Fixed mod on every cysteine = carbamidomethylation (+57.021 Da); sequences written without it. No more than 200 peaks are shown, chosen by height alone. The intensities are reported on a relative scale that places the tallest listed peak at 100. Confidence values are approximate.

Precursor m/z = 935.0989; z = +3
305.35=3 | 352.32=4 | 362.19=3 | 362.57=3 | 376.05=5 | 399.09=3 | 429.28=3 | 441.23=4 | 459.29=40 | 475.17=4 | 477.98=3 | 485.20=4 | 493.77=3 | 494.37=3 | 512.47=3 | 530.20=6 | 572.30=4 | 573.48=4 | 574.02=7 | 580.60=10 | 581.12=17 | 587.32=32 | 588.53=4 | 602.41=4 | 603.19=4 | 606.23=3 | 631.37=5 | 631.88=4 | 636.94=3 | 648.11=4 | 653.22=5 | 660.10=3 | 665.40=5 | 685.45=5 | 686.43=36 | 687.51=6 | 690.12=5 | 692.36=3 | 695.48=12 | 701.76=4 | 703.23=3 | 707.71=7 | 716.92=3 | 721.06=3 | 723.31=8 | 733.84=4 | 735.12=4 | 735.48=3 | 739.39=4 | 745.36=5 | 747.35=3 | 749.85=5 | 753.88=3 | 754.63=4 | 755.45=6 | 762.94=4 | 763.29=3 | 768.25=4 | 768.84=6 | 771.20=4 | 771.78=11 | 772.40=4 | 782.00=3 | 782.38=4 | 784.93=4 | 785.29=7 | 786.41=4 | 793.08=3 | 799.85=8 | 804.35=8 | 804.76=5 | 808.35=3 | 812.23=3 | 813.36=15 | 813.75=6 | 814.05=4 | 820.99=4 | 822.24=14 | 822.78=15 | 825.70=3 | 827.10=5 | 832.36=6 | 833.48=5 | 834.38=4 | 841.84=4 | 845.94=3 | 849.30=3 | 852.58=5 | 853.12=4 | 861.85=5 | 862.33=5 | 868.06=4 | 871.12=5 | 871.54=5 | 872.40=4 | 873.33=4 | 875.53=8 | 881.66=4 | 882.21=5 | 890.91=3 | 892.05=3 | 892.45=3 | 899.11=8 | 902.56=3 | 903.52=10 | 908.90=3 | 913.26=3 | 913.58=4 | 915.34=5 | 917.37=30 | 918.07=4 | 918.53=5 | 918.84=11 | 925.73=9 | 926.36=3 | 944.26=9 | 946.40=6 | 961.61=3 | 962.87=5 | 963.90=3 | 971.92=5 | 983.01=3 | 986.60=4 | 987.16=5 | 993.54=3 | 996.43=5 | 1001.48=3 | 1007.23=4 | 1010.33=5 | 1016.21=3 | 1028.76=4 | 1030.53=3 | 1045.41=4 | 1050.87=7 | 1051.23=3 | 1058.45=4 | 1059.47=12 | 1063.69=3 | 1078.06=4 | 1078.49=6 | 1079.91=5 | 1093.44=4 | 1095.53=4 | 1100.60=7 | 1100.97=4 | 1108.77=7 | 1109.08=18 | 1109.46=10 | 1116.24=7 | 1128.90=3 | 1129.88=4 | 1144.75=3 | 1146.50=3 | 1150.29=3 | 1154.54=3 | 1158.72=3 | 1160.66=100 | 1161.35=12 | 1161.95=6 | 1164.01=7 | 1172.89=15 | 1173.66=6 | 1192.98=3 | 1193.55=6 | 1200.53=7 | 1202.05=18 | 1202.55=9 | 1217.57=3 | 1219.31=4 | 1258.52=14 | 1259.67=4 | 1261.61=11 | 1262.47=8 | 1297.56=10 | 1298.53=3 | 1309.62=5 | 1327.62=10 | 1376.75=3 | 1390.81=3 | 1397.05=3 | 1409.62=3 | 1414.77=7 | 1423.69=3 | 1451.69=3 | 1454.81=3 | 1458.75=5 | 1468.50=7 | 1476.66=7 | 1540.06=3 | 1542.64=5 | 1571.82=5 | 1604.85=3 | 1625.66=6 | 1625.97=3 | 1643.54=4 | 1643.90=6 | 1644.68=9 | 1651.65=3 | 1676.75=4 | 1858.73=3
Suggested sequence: ASEIGSTGEGDHSVSGATPYDVVGAPGSAK (confidence 0.99)
Modified residues: none
Monoisotopic mass: 2802.2944 Da
Share of listed intensity explained: 31%
Taxon: Prymnesium parvum
Fragment annotation:
1160.66	y12
459.29	y5
686.43	y8
587.32	y7
1202.05	y26++
1109.08	b23++
581.12	y12++
813.36	b18-H2O++
822.24	b18++
1258.52	y27++
1059.47	b22++
695.48	y15++
1261.61	y13
771.78	b17++
1327.62	b14
1262.47	y13 isotope
832.36	b9
687.51	y8 isotope
1309.62	b14-H2O
1542.64	b17
362.19	y4

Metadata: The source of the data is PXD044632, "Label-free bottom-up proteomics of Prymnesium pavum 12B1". The sample material stems from Prymnesium parvum. The protease here was trypsin. The instrument was Orbitrap Fusion, and the fragmentation method was CID. Expect fragment mass errors of up to 0.5 m/z.